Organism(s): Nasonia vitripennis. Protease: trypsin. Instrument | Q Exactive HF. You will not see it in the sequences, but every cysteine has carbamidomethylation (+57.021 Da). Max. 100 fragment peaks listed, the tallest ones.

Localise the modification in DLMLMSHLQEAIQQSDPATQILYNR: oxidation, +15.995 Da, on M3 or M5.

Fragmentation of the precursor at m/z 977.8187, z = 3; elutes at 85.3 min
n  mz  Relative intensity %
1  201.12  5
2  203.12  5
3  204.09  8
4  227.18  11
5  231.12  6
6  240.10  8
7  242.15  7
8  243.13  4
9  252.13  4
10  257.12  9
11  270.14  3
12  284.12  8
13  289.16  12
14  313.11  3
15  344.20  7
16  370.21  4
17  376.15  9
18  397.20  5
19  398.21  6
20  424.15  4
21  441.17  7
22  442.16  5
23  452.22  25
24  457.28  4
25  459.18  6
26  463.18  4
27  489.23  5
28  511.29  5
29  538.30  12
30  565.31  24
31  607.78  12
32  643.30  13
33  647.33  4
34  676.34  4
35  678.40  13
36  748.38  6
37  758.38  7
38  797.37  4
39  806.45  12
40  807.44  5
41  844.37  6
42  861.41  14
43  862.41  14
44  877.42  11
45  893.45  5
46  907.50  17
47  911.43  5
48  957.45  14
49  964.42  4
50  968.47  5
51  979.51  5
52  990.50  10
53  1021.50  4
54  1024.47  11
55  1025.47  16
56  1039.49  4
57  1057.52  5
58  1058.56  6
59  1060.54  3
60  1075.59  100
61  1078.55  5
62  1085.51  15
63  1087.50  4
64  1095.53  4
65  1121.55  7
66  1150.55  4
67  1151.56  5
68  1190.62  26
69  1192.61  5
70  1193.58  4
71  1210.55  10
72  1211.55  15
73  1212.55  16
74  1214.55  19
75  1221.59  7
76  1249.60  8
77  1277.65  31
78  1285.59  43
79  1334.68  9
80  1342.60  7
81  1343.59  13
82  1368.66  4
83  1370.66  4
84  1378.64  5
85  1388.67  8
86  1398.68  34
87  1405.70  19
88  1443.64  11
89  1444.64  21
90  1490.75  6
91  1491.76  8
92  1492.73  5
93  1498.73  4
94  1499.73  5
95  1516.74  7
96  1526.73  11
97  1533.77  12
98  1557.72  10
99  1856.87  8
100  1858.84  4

Position of the modification: M3. Written out: DLM(ox)LMSHLQEAIQQSDPATQILYNR. The assignment to M3 agrees with b3 at 376.15 and b4 at 489.23, while the assignment to M5 does not.

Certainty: very high, 98%
Identified fragments:
ion	m/z
y9	1075.59
b11	1285.59
b12	1398.68
y11	1277.65
y10	1190.62
y3	452.22
y4	565.31
b10	1214.55
y12	1405.70
y7	907.50
b9	1085.51
b15-H2O 2+	862.41
b8	957.45
y5	678.40
b11 2+	643.30
y9 2+	538.30
b10 2+	607.78
y6	806.45
y2	289.16
y13	1533.77
internal IL	227.18
b13	1526.73
internal QQ	257.12
b3	376.15
b12-CH4SO	1334.68
internal DPA	284.12
y12-NH3	1388.67
b11-CH4SO	1221.59
internal LQ	242.15
y13-NH3	1516.74
y13-H2O 2+	758.38
internal PATQ	398.21
internal QQSD	459.18
b7	844.37
y9-NH3	1058.56
a2	201.12
b4	489.23
internal PATQI	511.29
b8-CH4SO	893.45
b10-CH4SO isotope	1151.56
internal IQQ	370.21
b24-NH3 2+	1370.66
b10-CH4SO	1150.55
internal PAT-H2O	252.13
internal PAT	270.14